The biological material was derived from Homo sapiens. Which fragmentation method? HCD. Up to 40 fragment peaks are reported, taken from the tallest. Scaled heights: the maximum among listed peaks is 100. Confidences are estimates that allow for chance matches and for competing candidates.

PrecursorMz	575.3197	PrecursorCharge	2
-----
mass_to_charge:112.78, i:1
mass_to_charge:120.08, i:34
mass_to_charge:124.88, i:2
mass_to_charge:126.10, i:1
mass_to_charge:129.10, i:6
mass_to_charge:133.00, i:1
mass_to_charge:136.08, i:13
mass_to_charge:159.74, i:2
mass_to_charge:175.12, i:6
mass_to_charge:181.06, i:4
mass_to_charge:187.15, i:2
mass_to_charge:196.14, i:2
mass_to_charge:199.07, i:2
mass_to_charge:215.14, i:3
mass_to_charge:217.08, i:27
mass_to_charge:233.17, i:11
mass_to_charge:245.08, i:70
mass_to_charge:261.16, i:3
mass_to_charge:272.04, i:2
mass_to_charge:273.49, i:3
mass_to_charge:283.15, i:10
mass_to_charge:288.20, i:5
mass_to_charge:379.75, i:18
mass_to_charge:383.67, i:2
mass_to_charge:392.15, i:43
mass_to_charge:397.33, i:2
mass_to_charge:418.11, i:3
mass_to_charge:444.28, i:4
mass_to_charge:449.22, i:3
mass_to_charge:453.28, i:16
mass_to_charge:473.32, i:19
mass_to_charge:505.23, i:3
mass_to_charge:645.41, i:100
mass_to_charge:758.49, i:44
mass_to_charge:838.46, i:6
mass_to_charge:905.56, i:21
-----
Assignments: 645.41 (y_6) | 245.08 (b_2) | 758.49 (y_7) | 392.15 (b_3) | 120.08 (F immonium) | 217.08 (a_2) | 905.56 (y_8) | 473.32 (y_4) | 379.75 (y_7^2) | 453.28 (y_8^2) | 233.17 (internal FL-CO) | 175.12 (y_1) | 288.20 (y_2) | 444.28 (y_8-H2O^2) | 261.16 (internal FL) | 505.23 (b_4)
Suggested sequence: DEFLATGKLR 99%
Modified residues: none; Precursor mass error: +5.1 ppm; Explained intensity: 86%; Neutral mass: 1148.625 Da